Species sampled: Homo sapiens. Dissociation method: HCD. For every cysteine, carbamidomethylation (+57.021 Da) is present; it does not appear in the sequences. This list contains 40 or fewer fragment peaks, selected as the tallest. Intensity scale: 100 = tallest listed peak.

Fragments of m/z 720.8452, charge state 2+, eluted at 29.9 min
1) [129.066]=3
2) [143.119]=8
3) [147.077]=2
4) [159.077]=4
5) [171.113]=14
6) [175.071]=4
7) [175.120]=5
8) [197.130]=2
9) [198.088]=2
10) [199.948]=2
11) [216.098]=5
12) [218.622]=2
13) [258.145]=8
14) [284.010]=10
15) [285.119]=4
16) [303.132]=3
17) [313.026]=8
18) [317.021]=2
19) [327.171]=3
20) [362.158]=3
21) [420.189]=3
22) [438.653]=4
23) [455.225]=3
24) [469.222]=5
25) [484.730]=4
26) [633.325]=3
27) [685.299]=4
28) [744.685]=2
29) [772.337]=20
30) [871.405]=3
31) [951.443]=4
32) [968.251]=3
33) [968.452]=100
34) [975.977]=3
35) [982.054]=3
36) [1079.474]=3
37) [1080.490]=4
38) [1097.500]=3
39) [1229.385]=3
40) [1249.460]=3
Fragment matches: 175.12 (y1 +R), 469.22 (y3 +MY), 685.30 (y5 +SE), 772.34 (y6 +S), 871.41 (y7 +V), 968.45 (y8 +P), 484.73 (y8++), 171.11 (b2 +VA), 258.15 (b3 +S), 1079.47 (y9-NH3), 327.17 (b4-H2O), 455.23 (b5-H2O), 143.12 (a2), 147.08 (internal SS-CO), 159.08 (internal AS), 175.07 (internal SS), 197.13 (internal PV), 198.09 (internal SQ-H2O), 216.10 (internal SQ), 285.12 (internal SSQ-H2O), 303.13 (internal SSQ)
Ranking:
- VASSQPVSSEMYR [99%]
PTMs: none | Molecular formula: C60H97N17O22S | Precursor mass error: +3.0 ppm | Matched intensity: 76% | Stretches of unproven order: V1-A2, S4-Q5, S9-E10, M11-Y12